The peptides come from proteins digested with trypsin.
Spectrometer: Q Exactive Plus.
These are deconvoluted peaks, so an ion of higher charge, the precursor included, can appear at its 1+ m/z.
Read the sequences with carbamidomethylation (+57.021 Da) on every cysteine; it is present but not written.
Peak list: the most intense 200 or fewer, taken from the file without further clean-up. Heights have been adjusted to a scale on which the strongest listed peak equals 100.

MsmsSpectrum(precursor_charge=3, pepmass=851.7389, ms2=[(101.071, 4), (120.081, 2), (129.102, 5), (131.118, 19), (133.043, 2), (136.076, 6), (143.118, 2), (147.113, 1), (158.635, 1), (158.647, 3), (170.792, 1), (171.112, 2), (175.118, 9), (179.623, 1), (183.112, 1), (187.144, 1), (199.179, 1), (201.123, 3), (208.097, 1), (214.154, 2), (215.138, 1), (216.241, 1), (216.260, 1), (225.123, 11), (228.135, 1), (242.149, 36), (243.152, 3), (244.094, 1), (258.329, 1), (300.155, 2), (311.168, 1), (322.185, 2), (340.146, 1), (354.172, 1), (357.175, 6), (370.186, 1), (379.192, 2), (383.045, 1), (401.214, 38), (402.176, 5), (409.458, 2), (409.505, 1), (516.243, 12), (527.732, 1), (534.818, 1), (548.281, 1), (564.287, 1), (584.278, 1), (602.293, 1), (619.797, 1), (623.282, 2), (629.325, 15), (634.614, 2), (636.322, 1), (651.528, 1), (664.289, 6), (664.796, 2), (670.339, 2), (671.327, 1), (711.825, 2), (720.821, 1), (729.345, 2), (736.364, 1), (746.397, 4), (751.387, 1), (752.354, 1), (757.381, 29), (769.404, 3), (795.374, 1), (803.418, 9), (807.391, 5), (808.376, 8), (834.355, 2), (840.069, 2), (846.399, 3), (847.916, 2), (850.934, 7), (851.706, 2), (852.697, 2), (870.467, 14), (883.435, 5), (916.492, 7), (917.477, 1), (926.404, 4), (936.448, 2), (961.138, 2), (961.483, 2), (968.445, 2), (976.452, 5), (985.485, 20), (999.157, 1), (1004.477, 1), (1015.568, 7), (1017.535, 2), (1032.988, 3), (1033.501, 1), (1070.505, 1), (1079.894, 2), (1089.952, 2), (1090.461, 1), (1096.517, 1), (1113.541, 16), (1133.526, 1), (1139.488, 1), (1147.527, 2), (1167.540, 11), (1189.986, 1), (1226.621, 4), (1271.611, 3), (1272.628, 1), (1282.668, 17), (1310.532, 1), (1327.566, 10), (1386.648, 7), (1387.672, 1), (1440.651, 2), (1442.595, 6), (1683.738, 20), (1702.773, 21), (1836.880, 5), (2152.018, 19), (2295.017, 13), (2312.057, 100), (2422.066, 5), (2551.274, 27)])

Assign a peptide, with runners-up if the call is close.
LQCSLDAHEICLQDIQLDPER
Confidence: very strong

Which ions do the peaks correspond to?
| m/z | ion |
|---|---|
| 175.118 | y1 |
| 401.214 | y3 |
| 516.243 | y4 |
| 629.325 | y5 |
| 757.381 | y6 |
| 379.192 | y6 2+ |
| 870.467 | y7 |
| 985.485 | y8 |
| 1113.541 | y9 |
| 1226.621 | y10 |
| 1386.648 | y11 |
| 883.435 | y14 2+ |
| 1836.880 | y15 |
| 976.452 | y16 2+ |
| 1032.988 | y17 2+ |
| 2152.018 | y18 |
| 2312.057 | y19 |
| 242.149 | b2 |
| 402.176 | b3 |
| 602.293 | b5 |
| 527.732 | b9 2+ |
| 1167.540 | b10 |
| 584.278 | b10 2+ |
| 1327.566 | b11 |
| 664.289 | b11 2+ |
| 1440.651 | b12 |
| 720.821 | b12 2+ |
| 1683.738 | b14 |
| 370.186 | y6-H2O 2+ |
| 968.445 | y8-NH3 |
| 1096.517 | y9-NH3 |
| 548.281 | y9-H2O 2+ |
| 2295.017 | y19-NH3 |
| 1147.527 | y19-H2O 2+ |
| 2422.066 | y20-H2O |
| 225.123 | b2-NH3 |
| 1310.532 | b11-NH3 |
| 711.825 | b12-H2O 2+ |
| 214.154 | a2 |
| 183.112 | int. SL-H2O |
| 201.123 | int. SL |
| 300.155 | int. LDA |
| 357.175 | int. LQD |
| 101.071 | immonium Q |
| 133.043 | immonium C(cam) |
| 243.152 | b2 13C |
| 664.796 | b11 2+ 13C |

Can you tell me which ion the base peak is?
m/z 2312.057 represents y19, namely the last 19 residues (CSLDAHEICLQDIQLDPER), charge 1+.

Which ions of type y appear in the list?
y1, y3, y4, y5, y6, y7, y8, y9, y10, y11, y14, y15, y16, y17, y18 and y19.